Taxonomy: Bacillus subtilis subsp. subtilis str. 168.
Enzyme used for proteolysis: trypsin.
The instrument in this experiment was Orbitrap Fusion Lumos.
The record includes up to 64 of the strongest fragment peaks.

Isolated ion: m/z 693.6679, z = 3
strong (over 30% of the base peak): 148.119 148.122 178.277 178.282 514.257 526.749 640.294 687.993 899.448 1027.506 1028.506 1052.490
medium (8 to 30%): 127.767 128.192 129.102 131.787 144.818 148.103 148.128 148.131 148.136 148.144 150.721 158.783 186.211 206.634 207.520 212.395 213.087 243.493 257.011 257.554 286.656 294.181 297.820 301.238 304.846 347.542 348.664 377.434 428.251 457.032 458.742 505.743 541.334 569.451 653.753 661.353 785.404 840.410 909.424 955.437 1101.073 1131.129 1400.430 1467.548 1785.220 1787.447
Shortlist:
  KGEIIDENQPDSIGSSDFK [0.99]
Modified residues: none; Chemical formula: C88H139N23O35; Calculated monoisotopic mass: 2077.9804 Da; Matched intensity: 46%; Cleavages seen: 9 of 18; Protein match: Response regulator aspartate phosphatase I (rapI, P96649); Location: 373-391; Measured neutral mass: 2077.982 Da
Assigned peaks: 294.181 (y2); 640.294 (y6); 840.410 (y8); 955.437 (y9); 1052.490 (y10); 526.749 (y10++); 428.251 (b4); 541.334 (b5); 785.404 (b7); 899.448 (b8); 1027.506 (b9); 514.257 (b9++); 129.102 (y1-H2O); 505.743 (b9-NH3++); 687.993 (parent-NH3+++); 213.087 (int PD); 1028.506 (b9 isotope)